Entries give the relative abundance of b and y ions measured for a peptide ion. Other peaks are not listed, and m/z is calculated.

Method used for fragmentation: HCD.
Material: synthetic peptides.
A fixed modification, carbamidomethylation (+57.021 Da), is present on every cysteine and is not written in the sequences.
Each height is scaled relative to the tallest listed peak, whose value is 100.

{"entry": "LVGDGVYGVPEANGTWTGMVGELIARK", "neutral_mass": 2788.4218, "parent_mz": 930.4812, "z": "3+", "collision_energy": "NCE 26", "peaks": [[147.113, 1, "y1+"], [213.160, 15, "b2+"], [270.181, 8, "b3+"], [303.214, 2, "y2+"], [374.251, 5, "y3+"], [385.208, 8, "b4+"], [393.745, 1, "y7++"], [442.230, 10, "b5+"], [443.279, 1, "y8++"], [487.335, 3, "y4+"], [537.310, 1, "y10++"], [541.298, 13, "b6+"], [587.834, 2, "y11++"], [600.419, 3, "y5+"], [680.874, 1, "y12++"], [704.361, 5, "b7+"], [729.462, 2, "y6+"], [759.909, 2, "y14++"], [761.383, 6, "b8+"], [786.483, 12, "y7+"], [816.930, 2, "y15++"], [852.448, 5, "y16++"], [860.451, 12, "b9+"], [885.552, 6, "y8+"], [916.970, 1, "y17++"], [965.496, 100, "y18++"], [1015.030, 7, "y19++"], [1043.541, 30, "y20++"], [1073.614, 10, "y10+"], [1125.073, 35, "y21++"], [1157.584, 1, "b12+"], [1174.661, 9, "y11+"], [1203.118, 5, "y23++"], [1289.142, 7, "y25++"], [1360.741, 5, "y12+"], [1429.696, 1, "b15+"], [1461.788, 1, "y13+"], [1518.810, 2, "y14+"], [1632.853, 2, "y15+"], [1703.890, 1, "y16+"], [1929.985, 3, "y18+"]]}

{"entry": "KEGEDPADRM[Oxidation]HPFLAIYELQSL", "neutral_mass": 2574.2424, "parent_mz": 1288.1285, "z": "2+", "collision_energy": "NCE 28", "peaks": [[347.193, 5, "y3+"], [444.209, 4, "b4+"], [460.277, 3, "y4+"], [559.236, 100, "b5+"], [752.383, 10, "y6+"], [763.838, 2, "b13++"], [820.380, 5, "b14++"], [842.353, 31, "b8+"], [855.899, 10, "b15++"], [865.467, 4, "y7+"], [912.441, 23, "b16++"], [936.504, 3, "y8+"], [993.973, 22, "b17++"], [998.454, 2, "b9+"], [1009.014, 37, "y17++"], [1058.494, 44, "b18++"], [1066.528, 5, "y18++"], [1115.036, 47, "b19++"], [1145.489, 2, "b10+"], [1159.560, 17, "y20++"], [1179.065, 62, "b20++"], [1222.581, 22, "b21++"], [1224.081, 4, "y21++"], [1282.548, 13, "b11+"], [1293.709, 10, "y11+"]]}

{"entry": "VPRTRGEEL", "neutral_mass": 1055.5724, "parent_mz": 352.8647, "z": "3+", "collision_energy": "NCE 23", "peaks": [[132.102, 8, "y1+"], [197.128, 1, "b2+"], [305.693, 1, "b5++"], [334.204, 1, "b6++"], [398.725, 15, "b7++"], [430.733, 1, "y7++"], [463.246, 100, "b8++"], [479.259, 54, "y8++"]]}

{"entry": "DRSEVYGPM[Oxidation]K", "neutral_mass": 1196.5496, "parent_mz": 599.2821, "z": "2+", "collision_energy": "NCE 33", "peaks": [[147.113, 39, "y1+"], [272.135, 10, "b2+"], [294.143, 10, "b5++"], [294.148, 10, "y2+"], [359.167, 3, "b3+"], [375.674, 3, "b6++"], [391.201, 34, "y3+"], [404.185, 18, "b7++"], [448.222, 34, "y4+"], [452.712, 9, "b8++"], [488.210, 26, "b4+"], [526.229, 2, "b9++"], [541.769, 56, "y9++"], [587.278, 47, "b5+"], [611.286, 17, "y5+"], [710.354, 4, "y6+"], [750.342, 46, "b6+"], [807.363, 100, "b7+"], [839.397, 1, "y7+"], [904.416, 3, "b8+"], [926.429, 4, "y8+"], [1051.451, 12, "b9+"]]}

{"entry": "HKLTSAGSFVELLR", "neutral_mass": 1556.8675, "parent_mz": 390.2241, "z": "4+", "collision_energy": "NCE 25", "peaks": [[175.119, 37, "y1+"], [266.161, 2, "b2+"], [288.203, 47, "y2+"], [379.245, 16, "b3+"], [391.711, 16, "b8++"], [401.287, 62, "y3+"], [465.246, 26, "b9++"], [480.293, 4, "b4+"], [514.780, 3, "b10++"], [530.330, 100, "y4+"], [629.398, 9, "y5+"], [638.362, 3, "b6+"], [782.416, 17, "b8+"], [929.484, 4, "b9+"]]}

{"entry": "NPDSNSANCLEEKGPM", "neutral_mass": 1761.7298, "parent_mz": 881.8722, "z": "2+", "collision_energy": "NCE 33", "peaks": [[212.103, 56, "b2+"], [247.111, 100, "y2+"], [304.133, 66, "y3+"], [327.130, 61, "b3+"], [414.162, 19, "b4+"], [432.228, 80, "y4+"], [561.270, 41, "y5+"], [690.313, 23, "y6+"], [824.851, 20, "y15++"], [963.427, 31, "y8+"], [1077.470, 24, "y9+"], [1148.507, 25, "y10+"], [1235.539, 15, "y11+"]]}

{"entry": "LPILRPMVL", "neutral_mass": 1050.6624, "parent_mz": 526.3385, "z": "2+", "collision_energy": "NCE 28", "peaks": [[132.102, 8, "y1+"], [211.144, 19, "b2+"], [231.170, 4, "y2+"], [324.228, 6, "b3+"], [362.211, 1, "y3+"], [411.257, 3, "b7++"], [421.270, 1, "y7++"], [437.312, 1, "b4+"], [459.264, 4, "y4+"], [460.791, 10, "b8++"], [469.796, 100, "y8++"], [593.413, 4, "b5+"], [615.365, 9, "y5+"], [728.449, 37, "y6+"], [821.507, 5, "b7+"], [841.533, 40, "y7+"], [920.575, 6, "b8+"], [938.586, 22, "y8+"]]}

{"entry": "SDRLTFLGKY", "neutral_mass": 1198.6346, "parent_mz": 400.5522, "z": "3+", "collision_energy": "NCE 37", "peaks": [[180.087, 6, "b3++"], [182.081, 12, "y1+"], [203.066, 8, "b2+"], [240.644, 3, "y4++"], [287.153, 3, "b5++"], [310.176, 39, "y2+"], [359.167, 100, "b3+"], [367.198, 65, "y3+"], [472.251, 29, "b4+"], [480.282, 28, "y4+"], [573.299, 49, "b5+"], [627.350, 4, "y5+"], [720.367, 20, "b6+"]]}

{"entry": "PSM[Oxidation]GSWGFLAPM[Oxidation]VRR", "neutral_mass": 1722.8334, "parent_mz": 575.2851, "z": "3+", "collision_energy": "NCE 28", "peaks": [[175.119, 13, "y1+"], [185.092, 29, "b2+"], [332.127, 8, "b3+"], [337.692, 10, "y5++"], [373.211, 6, "y6++"], [476.181, 5, "b5+"], [531.797, 23, "y9++"], [624.837, 21, "y10++"], [668.353, 19, "y11++"], [696.864, 80, "y12++"], [770.382, 78, "y13++"], [813.898, 100, "y14++"]]}

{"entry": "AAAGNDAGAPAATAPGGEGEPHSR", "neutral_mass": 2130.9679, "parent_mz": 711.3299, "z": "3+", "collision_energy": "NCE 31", "peaks": [[143.081, 11, "b2+"], [175.119, 3, "y1+"], [214.119, 6, "b3+"], [248.635, 4, "y4++"], [262.151, 3, "y2+"], [271.140, 5, "b4+"], [313.156, 2, "y5++"], [385.183, 2, "b5+"], [406.188, 1, "y7++"], [434.699, 5, "y8++"], [463.210, 3, "y9++"], [496.263, 24, "y4+"], [500.210, 5, "b6+"], [511.736, 100, "y10++"], [547.255, 12, "y11++"], [571.247, 3, "b7+"], [597.779, 1, "y12++"], [625.305, 2, "y5+"], [628.269, 4, "b8+"], [633.297, 2, "y13++"], [668.816, 1, "y14++"], [682.327, 16, "y6+"], [699.306, 18, "b9+"], [717.342, 27, "y15++"], [752.861, 3, "y16++"], [781.371, 4, "y17++"], [796.358, 3, "b10+"], [811.369, 3, "y7+"], [816.890, 3, "y18++"], [867.396, 7, "b11+"], [868.391, 9, "y8+"], [874.403, 2, "y19++"], [925.412, 16, "y9+"], [931.425, 2, "y20++"], [938.433, 6, "b12+"], [959.936, 2, "y21++"], [995.454, 2, "y22++"], [1022.465, 100, "y10+"], [1039.480, 2, "b13+"], [1093.502, 11, "y11+"], [1110.517, 2, "b14+"], [1194.550, 7, "y12+"], [1265.587, 2, "y13+"], [1336.624, 1, "y14+"], [1433.677, 5, "y15+"]]}

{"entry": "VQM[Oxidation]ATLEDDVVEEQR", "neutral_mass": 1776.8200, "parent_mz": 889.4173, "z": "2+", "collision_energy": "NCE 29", "peaks": [[175.119, 11, "y1+"], [228.134, 77, "b2+"], [303.178, 33, "y2+"], [375.170, 34, "b3+"], [432.220, 29, "y3+"], [446.207, 15, "b4+"], [547.254, 11, "b5+"], [561.263, 49, "y4+"], [660.331, 41, "y5+"], [660.339, 41, "b6+"], [759.400, 33, "y6+"], [775.854, 3, "y13++"], [789.381, 4, "b7+"], [839.883, 5, "y14++"], [874.427, 30, "y7+"], [989.453, 58, "y8+"], [1118.496, 100, "y9+"], [1118.503, 100, "b10+"], [1231.580, 74, "y10+"], [1332.628, 74, "y11+"], [1403.665, 52, "y12+"], [1550.700, 24, "y13+"]]}

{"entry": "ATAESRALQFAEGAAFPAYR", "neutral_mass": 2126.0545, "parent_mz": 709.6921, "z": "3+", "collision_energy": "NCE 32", "peaks": [[173.092, 21, "b2+"], [175.119, 16, "y1+"], [253.640, 15, "y4++"], [327.174, 5, "y5++"], [338.182, 4, "y2+"], [409.219, 9, "y3+"], [464.746, 24, "b9++"], [506.272, 96, "y4+"], [538.280, 26, "b10++"], [573.799, 13, "b11++"], [616.305, 11, "b6+"], [638.320, 5, "b12++"], [653.341, 80, "y5+"], [666.831, 17, "b13++"], [687.342, 10, "b7+"], [702.349, 7, "b14++"], [724.378, 72, "y6+"], [795.415, 30, "y7+"], [800.426, 34, "b8+"], [852.436, 100, "y8+"], [877.952, 11, "y16++"], [928.485, 71, "b9+"], [942.474, 10, "y17++"], [977.992, 21, "y18++"], [981.479, 61, "y9+"], [1052.516, 24, "y10+"], [1075.553, 21, "b10+"], [1146.590, 22, "b11+"], [1199.584, 10, "y11+"], [1275.633, 7, "b12+"], [1332.654, 3, "b13+"]]}

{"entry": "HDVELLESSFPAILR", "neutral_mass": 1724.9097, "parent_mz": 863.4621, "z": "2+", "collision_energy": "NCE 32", "peaks": [[175.119, 17, "y1+"], [253.093, 100, "b2+"], [288.203, 7, "y2+"], [352.162, 36, "b3+"], [401.287, 2, "y3+"], [472.324, 2, "y4+"], [481.204, 54, "b4+"], [569.377, 25, "y5+"], [594.288, 43, "b5+"], [707.372, 25, "b6+"], [716.445, 11, "y6+"], [803.477, 18, "y7+"], [836.415, 16, "b7+"], [890.509, 53, "y8+"], [923.447, 5, "b8+"], [1010.479, 2, "b9+"], [1019.552, 68, "y9+"], [1132.636, 63, "y10+"], [1157.547, 3, "b10+"], [1245.720, 38, "y11+"], [1325.637, 2, "b12+"], [1374.763, 39, "y12+"], [1438.721, 1, "b13+"], [1473.831, 40, "y13+"], [1551.805, 1, "b14+"], [1588.858, 26, "y14+"]]}